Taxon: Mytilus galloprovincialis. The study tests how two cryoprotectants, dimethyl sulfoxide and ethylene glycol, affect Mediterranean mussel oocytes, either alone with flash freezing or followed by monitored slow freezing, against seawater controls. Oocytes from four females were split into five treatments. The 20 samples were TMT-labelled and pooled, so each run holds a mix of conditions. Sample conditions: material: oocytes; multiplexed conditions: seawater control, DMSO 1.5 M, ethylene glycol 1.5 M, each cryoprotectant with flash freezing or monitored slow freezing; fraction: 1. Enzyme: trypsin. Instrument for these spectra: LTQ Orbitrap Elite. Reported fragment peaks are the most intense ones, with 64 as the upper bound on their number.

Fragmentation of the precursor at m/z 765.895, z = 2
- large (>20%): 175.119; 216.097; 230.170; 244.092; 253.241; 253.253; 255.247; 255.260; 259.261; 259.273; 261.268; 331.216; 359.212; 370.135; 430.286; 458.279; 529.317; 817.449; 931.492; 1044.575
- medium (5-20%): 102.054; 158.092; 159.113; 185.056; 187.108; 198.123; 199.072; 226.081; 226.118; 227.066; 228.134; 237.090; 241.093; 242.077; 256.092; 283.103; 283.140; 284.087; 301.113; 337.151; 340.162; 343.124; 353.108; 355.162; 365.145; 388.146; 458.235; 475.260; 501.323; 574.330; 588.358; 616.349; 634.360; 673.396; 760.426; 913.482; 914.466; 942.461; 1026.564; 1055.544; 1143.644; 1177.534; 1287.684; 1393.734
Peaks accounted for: 175.119 (y_1+ +R), 475.260 (y_5+), 574.330 (y_6+ +V), 673.396 (y_7+ +V), 760.426 (y_8+ +S), 817.449 (y_9+ +G), 931.492 (y_10+ +N), 1044.575 (y_11+ +I), 1143.644 (y_12+ +V), 244.092 (b_2+ +NE), 301.113 (b_3+ +G), 388.146 (b_4+ +S), 158.092 (y_1-NH3+), 458.235 (y_5-NH3+), 913.482 (y_10-H2O+), 914.466 (y_10-NH3+), 1026.564 (y_11-H2O+), 226.081 (b_2-H2O+), 227.066 (b_2-NH3+), 283.103 (b_3-H2O+), 284.087 (b_3-NH3+), 370.135 (b_4-H2O+), 216.097 (a_2+), 102.054 (Imm-E)
Hits:
1) NEGSVINGSVVGGSVR	very strong, 99%
PTMs: none | Formula: C62H107N21O24 | Matched intensity: 33% | Bonds covered: 11 of 15 | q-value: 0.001 | From protein: Uncharacterized protein (MGAL_10B021717, A0A8B6FP69) | Protein's organism: Mytilus galloprovincialis | Precursor neutral mass: 1529.775 Da | Residues whose order the peaks leave open: N1-E2, G12-V15